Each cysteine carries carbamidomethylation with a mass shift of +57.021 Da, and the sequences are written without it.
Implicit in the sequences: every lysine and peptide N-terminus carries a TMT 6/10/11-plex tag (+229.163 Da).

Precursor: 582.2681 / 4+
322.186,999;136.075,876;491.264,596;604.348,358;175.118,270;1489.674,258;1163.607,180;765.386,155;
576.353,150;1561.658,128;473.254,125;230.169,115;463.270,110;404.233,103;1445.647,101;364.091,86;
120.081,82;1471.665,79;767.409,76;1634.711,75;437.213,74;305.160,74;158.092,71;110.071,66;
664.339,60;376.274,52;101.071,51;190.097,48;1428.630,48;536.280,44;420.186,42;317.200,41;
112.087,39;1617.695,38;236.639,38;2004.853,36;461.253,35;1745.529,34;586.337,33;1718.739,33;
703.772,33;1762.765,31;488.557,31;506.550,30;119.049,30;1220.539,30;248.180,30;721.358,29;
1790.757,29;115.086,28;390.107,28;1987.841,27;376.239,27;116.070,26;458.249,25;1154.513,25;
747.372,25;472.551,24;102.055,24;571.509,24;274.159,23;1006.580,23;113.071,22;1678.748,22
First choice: SSSIYNQNSPTDTQVDFR, carrying a calcium ion in place of two protons (+37.947 Da) at an undetermined site - fairly confident, 90%
Protein match: Amine oxidase (NEMVEDRAFT_v1g243223, A7S6L3); Position in protein: 673-690; Taxon: Nematostella vectensis; Measured neutral mass: 2325.043 Da
Peak assignments: 101.07 is Imm-Q; 112.09 is Imm-R-NH3; 120.08 is Imm-F; 136.08 is Imm-Y; 158.09 is y1-NH3; 175.12 is y1; 230.17 is intact tag; 305.16 is y2-NH3; 317.20 is b1; 322.19 is y2; 376.24 is a2; 404.23 is b2; 420.19 is y3-NH3; 437.21 is y3; 463.27 is a3; 473.25 is b3-H2O; 491.26 is b3; 536.28 is y4; 576.35 is a4; 586.34 is b4-H2O; 604.35 is b4; 664.34 is y5; 747.37 is y6-H2O; 765.39 is y6; 767.41 is b5; 1561.66 is b12; 1762.77 is a14; 1790.76 is b14; 1987.84 is b16-NH3; 2004.85 is b16

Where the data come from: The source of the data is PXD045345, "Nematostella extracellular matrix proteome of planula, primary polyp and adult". Derived from Nematostella vectensis. Sample details: material: decellularized mesoglea (extracellular matrix). Proteins were subjected to digestion with trypsin. Data were collected on Q Exactive.